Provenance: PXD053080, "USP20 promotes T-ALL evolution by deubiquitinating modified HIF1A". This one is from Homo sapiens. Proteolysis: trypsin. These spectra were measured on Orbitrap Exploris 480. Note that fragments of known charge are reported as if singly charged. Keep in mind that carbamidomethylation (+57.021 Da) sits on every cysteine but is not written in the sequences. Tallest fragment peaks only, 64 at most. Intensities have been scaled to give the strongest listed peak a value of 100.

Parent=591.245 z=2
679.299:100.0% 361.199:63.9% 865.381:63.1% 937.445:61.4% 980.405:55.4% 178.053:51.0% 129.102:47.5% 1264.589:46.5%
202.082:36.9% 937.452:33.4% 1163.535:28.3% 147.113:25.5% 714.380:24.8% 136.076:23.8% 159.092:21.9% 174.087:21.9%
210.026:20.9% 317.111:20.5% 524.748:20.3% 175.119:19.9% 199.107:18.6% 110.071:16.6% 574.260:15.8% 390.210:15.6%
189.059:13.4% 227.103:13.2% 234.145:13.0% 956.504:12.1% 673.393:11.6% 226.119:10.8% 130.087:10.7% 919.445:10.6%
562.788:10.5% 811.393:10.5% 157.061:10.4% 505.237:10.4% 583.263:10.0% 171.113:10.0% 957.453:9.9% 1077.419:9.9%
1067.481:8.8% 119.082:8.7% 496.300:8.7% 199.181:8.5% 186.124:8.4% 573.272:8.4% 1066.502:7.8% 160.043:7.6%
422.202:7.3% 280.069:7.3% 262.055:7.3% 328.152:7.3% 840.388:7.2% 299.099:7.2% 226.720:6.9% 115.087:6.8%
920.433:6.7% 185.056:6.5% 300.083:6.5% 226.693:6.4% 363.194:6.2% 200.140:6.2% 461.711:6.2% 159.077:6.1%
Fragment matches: 175.12 [y1], 390.21 [y3], 505.24 [y4], 679.30 [y6], 865.38 [y7], 980.41 [y8], 202.08 [b2], 317.11 [b3], 574.26 [y5-H2O], 185.06 [b2-NH3], 299.10 [b3-H2O], 300.08 [b3-NH3], 174.09 [a2], 159.09 [immonium W]
Peptide call: NSDWSSDTNR (high, 99%)
Elemental formula: C46H68N16O21
Monoisotopic mass: 1180.4745 Da
Share of listed intensity explained: 33%
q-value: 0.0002
Protein match: RNA-binding protein 6 (RBM6, P78332)
Location: 771-780
Observed mass: 1180.475 Da